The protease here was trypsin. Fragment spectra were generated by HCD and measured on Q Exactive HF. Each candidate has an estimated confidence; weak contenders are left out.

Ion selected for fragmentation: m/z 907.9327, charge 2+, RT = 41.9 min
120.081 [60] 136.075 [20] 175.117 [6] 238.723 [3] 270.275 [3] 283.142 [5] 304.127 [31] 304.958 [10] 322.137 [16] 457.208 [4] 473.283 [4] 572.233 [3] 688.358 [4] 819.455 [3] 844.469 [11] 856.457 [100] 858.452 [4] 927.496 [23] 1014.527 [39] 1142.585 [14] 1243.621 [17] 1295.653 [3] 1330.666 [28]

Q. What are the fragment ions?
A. y1+ +R (175.117) | y4+ +ANL (473.283) | y6+ +SQ (688.358) | y8+ +PA (856.457) | y9+ +A (927.496) | y10+ +S (1014.527) | y11+ +Q (1142.585) | y12+ +T (1243.621) | y13+ +S (1330.666) | b3+ +SSF (322.137) | b5+ +YS (572.233) | b3-H2O+ (304.127) | imm. F (120.081) | imm. Y (136.075)

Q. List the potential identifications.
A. SSFYSTQSAPASQANLR (very strong, 99%)

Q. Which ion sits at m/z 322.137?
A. m/z: 322.137 | Ion: b3+ | Description: the first 3 residues (SSF), charge 1+